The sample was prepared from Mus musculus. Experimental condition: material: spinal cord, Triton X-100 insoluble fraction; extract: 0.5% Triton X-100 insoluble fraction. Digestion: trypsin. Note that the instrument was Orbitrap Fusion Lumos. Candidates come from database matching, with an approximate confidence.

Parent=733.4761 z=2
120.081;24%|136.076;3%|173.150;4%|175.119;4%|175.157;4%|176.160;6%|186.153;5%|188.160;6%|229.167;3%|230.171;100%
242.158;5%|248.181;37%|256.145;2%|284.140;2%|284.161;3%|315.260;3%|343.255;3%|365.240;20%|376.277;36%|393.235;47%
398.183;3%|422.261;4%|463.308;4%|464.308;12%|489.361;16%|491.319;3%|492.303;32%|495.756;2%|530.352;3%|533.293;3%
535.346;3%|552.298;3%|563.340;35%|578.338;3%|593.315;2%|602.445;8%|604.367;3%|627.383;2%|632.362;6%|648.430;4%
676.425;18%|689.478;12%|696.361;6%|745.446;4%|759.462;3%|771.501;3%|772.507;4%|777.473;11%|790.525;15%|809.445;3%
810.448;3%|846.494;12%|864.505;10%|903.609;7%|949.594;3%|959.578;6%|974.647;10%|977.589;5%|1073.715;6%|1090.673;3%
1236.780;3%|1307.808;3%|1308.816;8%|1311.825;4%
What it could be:
* [+229.1629]-YVALTSLLK[+229.1629]	99%
Formula: C64[13C]8H122N12[15N]2O17 | Calculated mass: 1464.9321 Da | Mass error: +3.7 ppm | Explained intensity: 69% | Bonds covered: 8 of 8 | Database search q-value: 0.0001 | Protein: AP-1 complex subunit gamma-1 (Ap1g1, P22892) | Residues: 326-334 | Order not shown by the fragments: none
What each peak is: 136.076 -> immonium Y, 230.171 -> cleaved tag, 365.240 -> a1, 376.277 -> y1, 393.235 -> b1, 464.308 -> a2, 489.361 -> y2, 492.303 -> b2, 535.346 -> a3, 563.340 -> b3, 602.445 -> y3, 648.430 -> a4, 676.425 -> b4, 689.478 -> y4, 759.462 -> b5-H2O, 777.473 -> b5, 790.525 -> y5, 846.494 -> b6-H2O, 864.505 -> b6, 903.609 -> y6, 949.594 -> a7, 959.578 -> b7-H2O, 974.647 -> y7, 977.589 -> b7, 1073.715 -> y8, 1090.673 -> b8